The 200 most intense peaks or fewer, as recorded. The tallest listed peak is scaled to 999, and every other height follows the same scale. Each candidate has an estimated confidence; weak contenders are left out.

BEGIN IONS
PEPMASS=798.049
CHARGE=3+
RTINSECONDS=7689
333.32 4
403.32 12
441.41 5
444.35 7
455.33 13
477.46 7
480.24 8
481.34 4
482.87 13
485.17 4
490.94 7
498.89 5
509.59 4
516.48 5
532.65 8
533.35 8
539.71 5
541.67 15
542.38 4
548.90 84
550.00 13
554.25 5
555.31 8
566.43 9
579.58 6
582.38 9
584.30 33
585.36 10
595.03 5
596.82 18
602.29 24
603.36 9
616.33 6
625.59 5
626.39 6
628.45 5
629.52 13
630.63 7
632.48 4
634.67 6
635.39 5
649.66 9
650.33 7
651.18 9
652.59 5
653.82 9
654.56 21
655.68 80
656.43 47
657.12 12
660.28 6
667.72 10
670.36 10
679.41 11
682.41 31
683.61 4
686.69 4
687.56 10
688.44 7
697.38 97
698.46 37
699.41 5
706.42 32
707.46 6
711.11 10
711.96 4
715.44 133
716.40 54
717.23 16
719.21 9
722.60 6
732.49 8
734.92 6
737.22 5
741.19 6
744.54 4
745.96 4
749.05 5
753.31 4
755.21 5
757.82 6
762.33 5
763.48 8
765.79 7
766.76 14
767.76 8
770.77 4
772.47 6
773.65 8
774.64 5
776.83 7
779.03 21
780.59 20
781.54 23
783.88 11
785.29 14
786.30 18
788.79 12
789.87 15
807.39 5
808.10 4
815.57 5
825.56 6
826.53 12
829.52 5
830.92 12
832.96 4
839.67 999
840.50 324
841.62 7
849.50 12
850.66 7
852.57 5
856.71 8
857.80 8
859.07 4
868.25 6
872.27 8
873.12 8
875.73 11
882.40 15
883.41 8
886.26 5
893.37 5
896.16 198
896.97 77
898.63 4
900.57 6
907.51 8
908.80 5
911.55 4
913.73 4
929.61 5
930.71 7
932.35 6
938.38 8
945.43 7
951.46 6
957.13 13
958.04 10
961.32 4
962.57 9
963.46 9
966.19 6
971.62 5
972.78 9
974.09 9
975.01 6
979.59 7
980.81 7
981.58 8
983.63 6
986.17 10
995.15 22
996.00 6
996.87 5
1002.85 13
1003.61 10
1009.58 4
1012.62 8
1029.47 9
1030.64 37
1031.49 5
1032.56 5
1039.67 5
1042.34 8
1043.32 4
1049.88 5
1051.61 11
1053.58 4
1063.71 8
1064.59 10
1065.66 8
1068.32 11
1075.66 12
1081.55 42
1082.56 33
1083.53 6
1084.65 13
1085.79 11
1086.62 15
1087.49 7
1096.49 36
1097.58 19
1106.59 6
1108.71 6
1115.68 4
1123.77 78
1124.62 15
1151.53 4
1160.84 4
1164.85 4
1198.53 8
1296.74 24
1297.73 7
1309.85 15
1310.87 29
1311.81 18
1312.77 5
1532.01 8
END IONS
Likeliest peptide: ESATGGVIPGC(cam)GPLPM(ox)SDGLFWK (90%)
Mods: carbamidomethylation on C11 and oxidation on M16 | Calculated monoisotopic mass: 2391.1239 Da | Explained intensity: 45% | Cleavages seen: 5 of 22 | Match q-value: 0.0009 | Stretches of unproven order: E1-V7, P9-C11, G12-L14, P15-F21, W22-K23
Ions assigned: y9 = 1096.49 | y9 2+ = 548.90 | y12 2+ = 682.41 | y15 2+ = 839.67 | y16 2+ = 896.16 | b7 = 602.29 | b8 = 715.44 | b14 = 1296.74 | b21 2+ = 1030.64 | b7-H2O = 584.30 | b15 2+ or b8-H2O = 697.38 | b7-H2O 13C = 585.36 | b7 13C = 603.36 | b8 13C = 716.40 | y9 13C = 1097.58 | b14 13C = 1297.73

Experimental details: Sample source (organism): Magallana gigas. The sample: material: gill mitochondria; extract: phosphoprotein-enriched mitochondrial proteins. Protein digestion was performed with trypsin. The peptide ions were fragmented by CID. MS2 resolution: low (0.5 m/z tolerance).